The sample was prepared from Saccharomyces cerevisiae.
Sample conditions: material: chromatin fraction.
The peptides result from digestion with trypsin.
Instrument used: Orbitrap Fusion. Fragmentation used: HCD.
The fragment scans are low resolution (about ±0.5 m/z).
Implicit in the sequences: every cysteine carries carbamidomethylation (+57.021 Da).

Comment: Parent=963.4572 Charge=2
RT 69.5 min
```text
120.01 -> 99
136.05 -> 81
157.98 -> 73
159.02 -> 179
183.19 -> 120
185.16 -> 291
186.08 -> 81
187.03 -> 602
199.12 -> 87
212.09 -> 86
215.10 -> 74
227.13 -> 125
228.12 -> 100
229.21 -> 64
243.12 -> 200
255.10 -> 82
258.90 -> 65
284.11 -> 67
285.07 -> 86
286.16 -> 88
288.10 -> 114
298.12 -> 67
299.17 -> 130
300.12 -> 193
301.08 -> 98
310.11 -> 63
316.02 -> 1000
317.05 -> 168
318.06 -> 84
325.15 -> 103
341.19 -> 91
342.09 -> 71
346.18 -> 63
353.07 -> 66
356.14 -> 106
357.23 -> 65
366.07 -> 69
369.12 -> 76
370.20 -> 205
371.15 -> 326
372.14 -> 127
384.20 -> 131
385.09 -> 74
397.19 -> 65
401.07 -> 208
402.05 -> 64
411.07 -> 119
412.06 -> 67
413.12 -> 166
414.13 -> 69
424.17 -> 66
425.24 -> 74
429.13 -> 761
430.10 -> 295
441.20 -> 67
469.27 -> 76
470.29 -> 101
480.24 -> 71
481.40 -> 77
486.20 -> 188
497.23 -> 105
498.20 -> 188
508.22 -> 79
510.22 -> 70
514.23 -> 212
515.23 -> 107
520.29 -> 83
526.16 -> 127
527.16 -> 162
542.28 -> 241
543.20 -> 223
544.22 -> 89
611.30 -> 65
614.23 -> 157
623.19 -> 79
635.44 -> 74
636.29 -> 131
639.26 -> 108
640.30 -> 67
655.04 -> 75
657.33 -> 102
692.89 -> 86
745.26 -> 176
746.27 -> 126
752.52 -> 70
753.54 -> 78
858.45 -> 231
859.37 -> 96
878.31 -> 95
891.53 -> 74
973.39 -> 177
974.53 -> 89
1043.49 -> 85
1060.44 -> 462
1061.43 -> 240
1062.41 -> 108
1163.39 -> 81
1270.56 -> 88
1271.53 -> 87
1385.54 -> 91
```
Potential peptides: {"GEELINPISDLMQDADR[+10.0083]": "very high, 99%"}
Mods: a heavy SILAC label on R17 | Mass error: -4.0 ppm | Explained intensity: 49% | Source protein: Nicotinamidase (PNC1, P53184) | Location: 25-41 | Residues the ladder does not order: G1-E2, P7-I8
Interpreted peaks:
  159.02 a_2
  185.16 y_1
  187.03 b_2
  288.10 a_3
  298.12 b_3-H2O
  300.12 y_2
  316.02 b_3
  353.07 y_3-H2O
  371.15 y_3
  411.07 b_4-H2O
  429.13 b_4
  430.10 b_4 13C
  469.27 y_4-NH3
  486.20 y_4
  514.23 a_5
  542.28 b_5
  614.23 y_5
  639.26 b_6-NH3
  692.89 y_12 2+
  745.26 y_6
  858.45 y_7
  859.37 y_7 13C
  973.39 y_8
  974.53 y_8 13C
  1060.44 y_9
  1061.43 y_9 13C
  1270.56 y_11
  1271.53 y_11 13C